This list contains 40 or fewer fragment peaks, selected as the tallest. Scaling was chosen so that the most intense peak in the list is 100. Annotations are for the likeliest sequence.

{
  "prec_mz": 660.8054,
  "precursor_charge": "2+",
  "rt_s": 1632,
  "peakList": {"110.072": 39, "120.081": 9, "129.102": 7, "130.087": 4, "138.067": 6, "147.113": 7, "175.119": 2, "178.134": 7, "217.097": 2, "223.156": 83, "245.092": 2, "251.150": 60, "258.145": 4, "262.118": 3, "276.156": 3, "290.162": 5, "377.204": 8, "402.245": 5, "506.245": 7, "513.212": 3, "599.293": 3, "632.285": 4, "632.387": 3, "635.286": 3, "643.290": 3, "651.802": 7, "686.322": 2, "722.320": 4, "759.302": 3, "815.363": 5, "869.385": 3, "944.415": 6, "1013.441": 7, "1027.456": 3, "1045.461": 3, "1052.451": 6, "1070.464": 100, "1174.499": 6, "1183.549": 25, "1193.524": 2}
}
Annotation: {"110.072": "H immonium", "120.081": "F immonium", "129.102": "y1-H2O", "130.087": "y1-NH3", "147.113": "y1", "223.156": "a2", "251.150": "b2", "258.145": "y2-H2O", "276.156": "y2", "290.162": "b3-H2O", "377.204": "y3", "506.245": "y4", "599.293": "b6", "635.286": "y5", "651.802": "precursor-H2O(2+)", "686.322": "b7", "722.320": "y6", "815.363": "b8", "869.385": "y7", "944.415": "b9", "1013.441": "y9", "1027.456": "b10-H2O", "1045.461": "b10", "1052.451": "y10-H2O", "1070.464": "y10", "1174.499": "b11", "1183.549": "y11"}
Possible identities:
- HIGGSFSEETEK - 99%
Modifications: none
Calculated mass: 1319.5994 Da
Error: -2.4 ppm
From protein: Lysyl oxidase homolog 2 (LOXL2, Q9Y4K0)
Neutral mass: 1319.596 Da
Order not shown by the fragments: G4-S5

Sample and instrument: The sample was prepared from Homo sapiens. MS2 fragmentation method: HCD.